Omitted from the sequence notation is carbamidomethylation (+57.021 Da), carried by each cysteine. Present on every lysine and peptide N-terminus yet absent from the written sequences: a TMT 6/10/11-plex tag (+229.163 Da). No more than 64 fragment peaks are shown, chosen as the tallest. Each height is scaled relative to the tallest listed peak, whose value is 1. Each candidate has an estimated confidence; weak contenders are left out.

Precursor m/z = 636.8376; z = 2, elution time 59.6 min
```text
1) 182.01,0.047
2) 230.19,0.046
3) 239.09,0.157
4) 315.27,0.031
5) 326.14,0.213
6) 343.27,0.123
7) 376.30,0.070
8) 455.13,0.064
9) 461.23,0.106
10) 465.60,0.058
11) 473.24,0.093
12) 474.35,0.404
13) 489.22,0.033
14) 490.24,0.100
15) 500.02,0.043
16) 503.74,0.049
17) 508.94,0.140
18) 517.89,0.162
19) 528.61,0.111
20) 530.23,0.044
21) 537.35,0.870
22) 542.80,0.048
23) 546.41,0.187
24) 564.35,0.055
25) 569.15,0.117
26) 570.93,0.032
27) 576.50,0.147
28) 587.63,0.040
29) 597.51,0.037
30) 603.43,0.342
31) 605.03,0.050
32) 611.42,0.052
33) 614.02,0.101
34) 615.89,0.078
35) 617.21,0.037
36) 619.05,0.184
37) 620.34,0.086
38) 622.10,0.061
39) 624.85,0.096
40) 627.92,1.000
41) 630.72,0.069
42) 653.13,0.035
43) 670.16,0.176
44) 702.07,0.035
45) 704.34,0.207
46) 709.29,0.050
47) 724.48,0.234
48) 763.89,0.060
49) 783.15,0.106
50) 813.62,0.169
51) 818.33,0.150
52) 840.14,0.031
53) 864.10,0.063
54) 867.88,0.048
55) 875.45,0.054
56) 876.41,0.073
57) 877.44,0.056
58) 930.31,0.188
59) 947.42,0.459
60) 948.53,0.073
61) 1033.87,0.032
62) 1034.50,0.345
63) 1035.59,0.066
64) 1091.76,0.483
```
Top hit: LFLTNESGY - toss-up, 50%; alternatively LFITNESGY - toss-up, 50%
Measured neutral mass: 1271.661 Da
Fragment assignments for the leading candidate: y1 at 182.01; y2 at 239.09; a1 at 315.27; y3 at 326.14; b1 at 343.27; y4 at 455.13; b2 at 490.24; y5 at 569.15; b3 at 603.43; precursor-H2O++ at 627.92; y6-NH3 at 653.13; y6 at 670.16; b4 at 704.34; y7 at 783.15; b5 at 818.33; y8 at 930.31; b6 at 947.42; b6 isotope at 948.53; b7 at 1034.50; b7 isotope at 1035.59; b8 at 1091.76

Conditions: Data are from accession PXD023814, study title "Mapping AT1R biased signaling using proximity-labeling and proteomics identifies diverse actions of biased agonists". Species sampled: Homo sapiens. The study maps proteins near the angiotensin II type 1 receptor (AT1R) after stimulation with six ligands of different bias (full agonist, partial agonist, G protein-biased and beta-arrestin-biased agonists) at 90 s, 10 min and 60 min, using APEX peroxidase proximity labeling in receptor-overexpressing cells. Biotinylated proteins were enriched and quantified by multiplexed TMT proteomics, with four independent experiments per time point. Protease used: trypsin. Fragmentation method: CID. Fragment m/z values are accurate only to about 0.5.